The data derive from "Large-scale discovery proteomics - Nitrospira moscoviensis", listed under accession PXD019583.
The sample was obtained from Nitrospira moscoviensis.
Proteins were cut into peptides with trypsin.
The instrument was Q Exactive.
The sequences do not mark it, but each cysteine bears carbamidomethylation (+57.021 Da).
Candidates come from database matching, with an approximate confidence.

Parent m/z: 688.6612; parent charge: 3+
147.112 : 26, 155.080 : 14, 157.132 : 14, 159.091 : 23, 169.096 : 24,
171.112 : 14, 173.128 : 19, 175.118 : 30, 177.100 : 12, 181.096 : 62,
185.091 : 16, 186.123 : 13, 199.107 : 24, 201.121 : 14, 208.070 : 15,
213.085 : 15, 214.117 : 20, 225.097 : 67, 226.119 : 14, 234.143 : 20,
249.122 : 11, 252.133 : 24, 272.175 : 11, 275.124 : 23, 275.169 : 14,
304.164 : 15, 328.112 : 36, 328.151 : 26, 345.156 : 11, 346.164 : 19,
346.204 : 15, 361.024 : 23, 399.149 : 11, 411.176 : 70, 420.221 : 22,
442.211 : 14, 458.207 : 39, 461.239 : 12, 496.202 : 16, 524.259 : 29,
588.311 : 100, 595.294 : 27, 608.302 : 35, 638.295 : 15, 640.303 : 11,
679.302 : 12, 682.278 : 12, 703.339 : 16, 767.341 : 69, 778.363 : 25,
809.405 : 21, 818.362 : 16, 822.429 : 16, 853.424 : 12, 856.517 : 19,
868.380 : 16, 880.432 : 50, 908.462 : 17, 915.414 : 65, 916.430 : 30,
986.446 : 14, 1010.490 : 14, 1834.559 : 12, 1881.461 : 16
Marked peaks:
| m/z | ion |
|---|---|
| 147.112 | y1 |
| 234.143 | y2 |
| 420.221 | y3 |
| 588.311 | y5 |
| 703.339 | y6 |
| 818.362 | y7 |
| 915.414 | y8 |
| 458.207 | y8^2 |
| 986.446 | y9 |
| 225.097 | b2 |
| 411.176 | b3 |
| 524.259 | b4 |
| 595.294 | b5 |
| 767.341 | b7 |
| 880.432 | b8 |
| 778.363 | b15-H2O^2 |
| 169.096 | internal-AP |
| 171.112 | internal-PT-CO |
| 181.096 | internal-PT-H2O |
| 185.091 | internal-PD-CO |
| 199.107 | internal-PT |
| 213.085 | internal-PD |
| 328.112 | internal-PDD |
| 345.156 | internal-AWS |
| 399.149 | internal-APDD |
| 496.202 | internal-PDDPA |
| 682.278 | internal-PDDPAW |
| 159.091 | Imm-W |
Hits:
1. SHWIAGDLPTAPDDPAWSK | confident
PTMs: none; Monoisotopic mass: 2062.9749 Da; Mass error: -6.3 ppm; Cleavages seen: 14 of 18; Stretches of unproven order: S1-H2, G6-D7, P9-T10, P15-A16